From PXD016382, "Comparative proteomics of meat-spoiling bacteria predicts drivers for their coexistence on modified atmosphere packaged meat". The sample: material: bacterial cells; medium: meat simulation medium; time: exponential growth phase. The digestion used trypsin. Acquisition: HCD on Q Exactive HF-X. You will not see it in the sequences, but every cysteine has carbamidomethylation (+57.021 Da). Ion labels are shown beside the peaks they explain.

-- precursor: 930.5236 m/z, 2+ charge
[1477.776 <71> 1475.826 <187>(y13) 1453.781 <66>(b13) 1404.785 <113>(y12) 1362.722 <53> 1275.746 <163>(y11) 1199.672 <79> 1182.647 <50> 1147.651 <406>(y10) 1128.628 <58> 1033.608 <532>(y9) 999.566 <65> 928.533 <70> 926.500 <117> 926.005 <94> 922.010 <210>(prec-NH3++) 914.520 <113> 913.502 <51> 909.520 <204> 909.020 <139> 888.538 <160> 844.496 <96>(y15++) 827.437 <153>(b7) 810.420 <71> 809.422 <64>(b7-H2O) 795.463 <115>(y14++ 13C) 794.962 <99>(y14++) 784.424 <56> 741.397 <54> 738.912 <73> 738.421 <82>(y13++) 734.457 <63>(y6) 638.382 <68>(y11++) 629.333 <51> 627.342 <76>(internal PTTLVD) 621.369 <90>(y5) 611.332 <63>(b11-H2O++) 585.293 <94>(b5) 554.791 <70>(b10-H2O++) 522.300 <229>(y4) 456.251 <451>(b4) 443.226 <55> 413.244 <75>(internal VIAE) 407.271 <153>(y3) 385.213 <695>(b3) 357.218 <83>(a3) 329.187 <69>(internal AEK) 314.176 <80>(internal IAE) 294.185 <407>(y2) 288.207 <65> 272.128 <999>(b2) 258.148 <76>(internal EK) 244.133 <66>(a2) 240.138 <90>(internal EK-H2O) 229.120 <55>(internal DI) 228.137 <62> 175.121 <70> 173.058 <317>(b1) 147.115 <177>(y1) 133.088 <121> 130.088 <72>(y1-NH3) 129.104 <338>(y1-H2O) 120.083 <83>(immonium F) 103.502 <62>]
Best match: (carb)-EVIAEKNPTTLVDIFK (prob. 90%)
Chemical formula: C84H138N20O27; Precursor error: +15.4 ppm; Explained intensity: 78%; Backbone bonds with an ion: 13 of 15; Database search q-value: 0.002; Protein's organism: Carnobacterium divergens; Neutral mass: 1859.033 Da; Order not shown by the fragments: P8-T10